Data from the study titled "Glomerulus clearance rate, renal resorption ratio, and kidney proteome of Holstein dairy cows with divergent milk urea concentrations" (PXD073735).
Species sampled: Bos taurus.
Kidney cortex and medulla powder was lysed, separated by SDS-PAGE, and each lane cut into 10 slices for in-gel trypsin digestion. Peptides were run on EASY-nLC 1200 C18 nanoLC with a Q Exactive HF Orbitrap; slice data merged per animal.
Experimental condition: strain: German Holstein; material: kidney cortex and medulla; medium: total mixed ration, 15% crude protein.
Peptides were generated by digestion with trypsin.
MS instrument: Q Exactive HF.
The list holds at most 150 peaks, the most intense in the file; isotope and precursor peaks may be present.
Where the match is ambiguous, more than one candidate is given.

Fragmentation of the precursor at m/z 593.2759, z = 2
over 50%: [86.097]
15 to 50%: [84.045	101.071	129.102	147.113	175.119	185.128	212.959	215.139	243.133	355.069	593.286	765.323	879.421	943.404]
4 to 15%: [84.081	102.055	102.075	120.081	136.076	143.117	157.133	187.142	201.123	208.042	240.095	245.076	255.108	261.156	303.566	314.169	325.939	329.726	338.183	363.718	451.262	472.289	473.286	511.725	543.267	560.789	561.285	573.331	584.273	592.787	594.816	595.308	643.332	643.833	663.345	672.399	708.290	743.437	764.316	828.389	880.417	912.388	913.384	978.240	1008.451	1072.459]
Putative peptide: LEDTM[Oxidation]ELYR
Match confidence: 0.99
Mods: oxidation on M5; Formula: C50H80N12O19S; Theoretical neutral mass: 1184.5383 Da; Mass error: -0.9 ppm; Cleavages seen: 6 of 8; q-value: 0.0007; Protein: Inositol hexakisphosphate and diphosphoinositol-pentakisphosphate kinase (PPIP5K2, A0A3Q1M2A3); Protein's organism: Bos taurus; Precursor neutral mass: 1184.537 Da
Assignments: 84.05 Imm-E-H2O, 86.10 Imm-L/I, 102.06 Imm-E, 136.08 Imm-Y, 175.12 y(1), 215.14 a(2), 243.13 b(2), 338.18 y(2), 451.26 y(3), 584.27 p-H2O 2+, 663.35 y(5)-CH4SO, 828.39 y(6), 879.42 y(7)-CH4SO, 880.42 y(7)-CH4SO isotope, 1072.46 y(8)
Probable second peptide in the scan: LAEQAVQAINK (2+), giving 147.11 y(1), 185.13 b(2), 261.16 y(2), 314.17 b(3), 573.33 y(5), 672.40 y(6), 743.44 y(7)